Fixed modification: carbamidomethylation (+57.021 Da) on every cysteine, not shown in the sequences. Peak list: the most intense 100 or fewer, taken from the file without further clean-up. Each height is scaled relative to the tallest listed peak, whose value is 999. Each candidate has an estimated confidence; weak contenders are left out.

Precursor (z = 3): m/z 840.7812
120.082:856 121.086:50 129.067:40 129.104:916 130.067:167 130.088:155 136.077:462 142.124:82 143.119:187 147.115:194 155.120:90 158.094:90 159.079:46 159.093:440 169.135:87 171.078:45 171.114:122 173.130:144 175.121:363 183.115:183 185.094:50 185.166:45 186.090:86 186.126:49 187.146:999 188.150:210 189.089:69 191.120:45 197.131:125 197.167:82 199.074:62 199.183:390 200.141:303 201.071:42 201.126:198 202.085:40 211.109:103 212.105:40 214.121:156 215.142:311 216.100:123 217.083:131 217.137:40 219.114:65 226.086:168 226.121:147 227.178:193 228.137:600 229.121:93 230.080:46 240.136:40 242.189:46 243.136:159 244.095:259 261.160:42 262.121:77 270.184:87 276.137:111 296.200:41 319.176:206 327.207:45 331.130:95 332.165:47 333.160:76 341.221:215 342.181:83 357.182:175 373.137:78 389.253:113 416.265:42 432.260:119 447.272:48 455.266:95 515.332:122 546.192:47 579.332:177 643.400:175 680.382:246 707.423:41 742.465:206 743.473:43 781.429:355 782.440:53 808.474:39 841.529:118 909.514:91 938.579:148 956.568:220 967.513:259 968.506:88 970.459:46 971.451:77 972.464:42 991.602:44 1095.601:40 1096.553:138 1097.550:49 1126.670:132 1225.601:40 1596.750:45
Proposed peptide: KILNINLEIENEEWTTFLGSR isolated at M+1
Match probability: 50%
Alternative assignments: KILNINLEIEN(deam)EEWTTFLGSR [40%]
The extra dalton could be deamidation or an isotope peak.
Observed mass: 2519.322 Da (M+1 peak)
Annotation (top candidate):
mz,ion
120.082,immonium F
121.086,immonium F iso1
158.094,y1-NH3
159.093,immonium W
169.135,b3-H2O 2+
175.121,y1
242.189,b2
319.176,y3
341.221,internal ILN
342.181,internal NIN
357.182,internal NLE
373.137,internal ENE
432.260,y4
455.266,internal LNIN
579.332,y5
680.382,y6
781.429,y7
782.440,y7 iso1
938.579,b8
967.513,y8
968.506,y8 iso1
1096.553,y9
1097.550,y9 iso1
1225.601,y10

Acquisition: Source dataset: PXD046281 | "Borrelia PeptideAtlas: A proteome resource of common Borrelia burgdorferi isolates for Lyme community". Sample organism: Borreliella burgdorferi. Sample details: strain: B31; time: stationary phase; method: Q Exactive.